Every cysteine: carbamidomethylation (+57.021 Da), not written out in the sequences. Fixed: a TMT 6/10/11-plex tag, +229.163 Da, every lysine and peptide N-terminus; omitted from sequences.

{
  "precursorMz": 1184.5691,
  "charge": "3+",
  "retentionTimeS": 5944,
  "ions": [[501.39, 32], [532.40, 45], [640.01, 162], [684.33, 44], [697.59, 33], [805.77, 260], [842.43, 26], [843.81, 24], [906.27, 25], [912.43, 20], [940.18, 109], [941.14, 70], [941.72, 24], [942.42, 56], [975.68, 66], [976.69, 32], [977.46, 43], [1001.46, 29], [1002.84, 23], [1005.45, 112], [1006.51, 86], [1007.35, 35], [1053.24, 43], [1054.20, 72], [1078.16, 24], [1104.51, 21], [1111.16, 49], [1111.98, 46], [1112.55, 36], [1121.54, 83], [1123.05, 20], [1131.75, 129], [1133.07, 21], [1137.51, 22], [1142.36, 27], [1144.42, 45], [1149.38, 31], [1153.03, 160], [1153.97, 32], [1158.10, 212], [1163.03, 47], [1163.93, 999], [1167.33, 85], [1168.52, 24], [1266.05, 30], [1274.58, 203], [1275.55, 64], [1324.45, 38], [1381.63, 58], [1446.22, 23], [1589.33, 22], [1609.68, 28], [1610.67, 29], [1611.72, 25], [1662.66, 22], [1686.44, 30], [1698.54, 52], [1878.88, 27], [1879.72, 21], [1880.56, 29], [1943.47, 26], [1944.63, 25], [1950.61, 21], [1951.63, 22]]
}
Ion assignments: [(501.39, "y6++"), (532.40, "y2"), (640.01, "y8++"), (697.59, "y9++"), (805.77, "y11++"), (906.27, "b6"), (940.18, "y14++"), (975.68, "y15++"), (1001.46, "y6"), (1005.45, "b7"), (1006.51, "b7 isotope"), (1137.51, "b20++"), (1167.33, "y19-H2O++"), (1274.58, "y21++"), (1609.68, "y11"), (1610.67, "y11 isotope"), (1878.88, "y14"), (1879.72, "y14 isotope")]
Call: M[Oxidation]SAQENVPVMNGVAGPDSEDYNPWADRK (90%)
Modified residues: oxidation on M1
Elemental formula: C146[13C]8H237N39[15N]2O51S2
Calculated mass: 3550.6863 Da
Cleavages seen: 9 of 27
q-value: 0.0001
Protein: BAR/IMD domain-containing adapter protein 2 (Baiap2, Q8BKX1)
Position in protein: 291-318
Observed mass: 3550.685 Da
Order taken from the database: M1-N6, P8-V13, G15-D17, S18-E19, Y21-N22, P23-D26, R27-K28

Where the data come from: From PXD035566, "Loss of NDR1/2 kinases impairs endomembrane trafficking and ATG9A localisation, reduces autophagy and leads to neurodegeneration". The origin of the sample is Mus musculus. The enzyme used for digestion was trypsin. MS instrument: Orbitrap Eclipse | fragmentation: CID. Fragment tolerance: 0.5 m/z.